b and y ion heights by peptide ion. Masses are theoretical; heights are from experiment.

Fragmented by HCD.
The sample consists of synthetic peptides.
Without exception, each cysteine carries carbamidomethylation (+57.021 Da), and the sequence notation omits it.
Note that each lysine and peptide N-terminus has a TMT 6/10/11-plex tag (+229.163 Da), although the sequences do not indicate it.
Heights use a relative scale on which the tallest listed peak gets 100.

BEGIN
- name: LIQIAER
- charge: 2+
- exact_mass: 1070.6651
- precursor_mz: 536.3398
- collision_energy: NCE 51
M/Z, Rel. Int. (%), Annotation
175.119, 87, y1
304.162, 7, y2
343.254, 100, b1
375.199, 8, y3
456.338, 77, b2
488.283, 7, y4
584.397, 64, b3
616.341, 5, y5
697.481, 5, b4
729.425, 6, y6
END

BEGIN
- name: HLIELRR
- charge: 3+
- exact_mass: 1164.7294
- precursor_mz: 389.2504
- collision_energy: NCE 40
M/Z, Rel. Int. (%), Annotation
166.114, 2, y2^2
175.119, 92, y1
184.118, 17, b1^2
222.656, 33, y3^2
240.660, 1, b2^2
287.177, 2, y4^2
331.220, 3, y2
343.719, 2, y5^2
367.229, 100, b1
400.261, 5, y6^2
444.304, 5, y3
480.313, 33, b2
573.347, 4, y4
593.397, 6, b3
686.431, 3, y5
722.440, 5, b4
799.515, 4, y6
END

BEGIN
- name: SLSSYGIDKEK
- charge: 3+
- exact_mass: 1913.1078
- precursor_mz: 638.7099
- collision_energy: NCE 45
M/Z, Rel. Int. (%), Annotation
317.202, 100, b1
376.276, 94, y1
430.286, 36, b2
431.792, 34, y3^2
505.318, 41, y2
517.318, 39, b3
574.358, 9, y6^2
604.350, 43, b4
655.890, 6, y7^2
767.414, 20, b5
824.435, 45, b6
862.576, 10, y3
937.519, 13, b7
977.603, 6, y4
1052.546, 31, b8
1147.709, 10, y6
END

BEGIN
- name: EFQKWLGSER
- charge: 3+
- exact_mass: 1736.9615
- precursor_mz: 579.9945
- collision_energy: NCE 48
M/Z, Rel. Int. (%), Annotation
175.119, 100, y1
304.162, 9, y2
359.213, 65, b1
391.194, 6, y3
448.215, 23, y4
496.302, 32, b4^2
506.281, 21, b2
552.822, 2, y7^2
561.299, 14, y5
589.342, 9, b5^2
616.851, 2, y8^2
634.340, 23, b3
645.884, 2, b6^2
674.395, 2, b7^2
690.385, 3, y9^2
747.378, 11, y6
1104.636, 2, y7
END